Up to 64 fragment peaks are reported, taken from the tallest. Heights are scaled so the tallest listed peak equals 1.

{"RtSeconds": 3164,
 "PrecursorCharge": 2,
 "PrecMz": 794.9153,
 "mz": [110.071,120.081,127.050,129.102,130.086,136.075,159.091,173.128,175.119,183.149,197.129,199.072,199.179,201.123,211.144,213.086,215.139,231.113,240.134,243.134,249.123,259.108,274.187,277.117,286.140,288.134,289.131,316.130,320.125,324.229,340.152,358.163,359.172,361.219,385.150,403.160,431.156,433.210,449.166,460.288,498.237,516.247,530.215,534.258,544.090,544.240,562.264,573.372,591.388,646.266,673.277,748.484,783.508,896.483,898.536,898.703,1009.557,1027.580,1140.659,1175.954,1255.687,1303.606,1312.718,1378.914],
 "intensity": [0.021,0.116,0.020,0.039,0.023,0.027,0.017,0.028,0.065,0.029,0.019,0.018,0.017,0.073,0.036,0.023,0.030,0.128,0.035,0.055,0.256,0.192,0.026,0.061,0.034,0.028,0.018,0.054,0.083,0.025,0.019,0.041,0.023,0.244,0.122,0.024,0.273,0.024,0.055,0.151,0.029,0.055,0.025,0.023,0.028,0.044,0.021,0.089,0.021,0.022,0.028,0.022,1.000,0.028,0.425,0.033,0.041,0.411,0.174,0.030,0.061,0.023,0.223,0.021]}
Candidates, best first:
* EFGDLEDPLLVSVR: 99%
PTMs: none | Molecular formula: C71H113N17O24 | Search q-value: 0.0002 | Source protein: Pyruvate, phosphate dikinase (ppdK, B0MAG9) | Position in protein: 80-93 | Taxon: Anaerostipes caccae | Observed mass: 1587.816 Da | Residues the ladder does not order: E1-F2, P8-L9
Fragment ions: 120.081 = imm. F, 175.119 = y1, 183.149 = internal PL-CO, 211.144 = internal PL, 213.086 = internal DP, 215.139 = internal LE-CO, 243.134 = internal LE, 249.123 = a2, 259.108 = b2-H2O, 274.187 = y2, 277.117 = b2, 286.140 = internal GDL, 316.130 = b3-H2O, 320.125 = internal FGD, 324.229 = internal PLL, 340.152 = internal DLE-H2O, 358.163 = internal DLE, 361.219 = y3, 431.156 = b4-H2O, 433.210 = internal FGDL, 449.166 = b4, 460.288 = y4, 544.240 = b5-H2O, 573.372 = y5, 673.277 = b6-H2O, 783.508 = y7, 898.536 = y8, 1027.580 = y9, 1140.659 = y10, 1255.687 = y11, 1312.718 = y12

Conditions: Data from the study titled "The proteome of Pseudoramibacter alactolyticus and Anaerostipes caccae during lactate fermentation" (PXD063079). Species in the dataset: Anaerostipes caccae and Pseudoramibacter alactolyticus. The peptides come from proteins digested with trypsin. MS instrument: Q Exactive | fragmentation: HCD.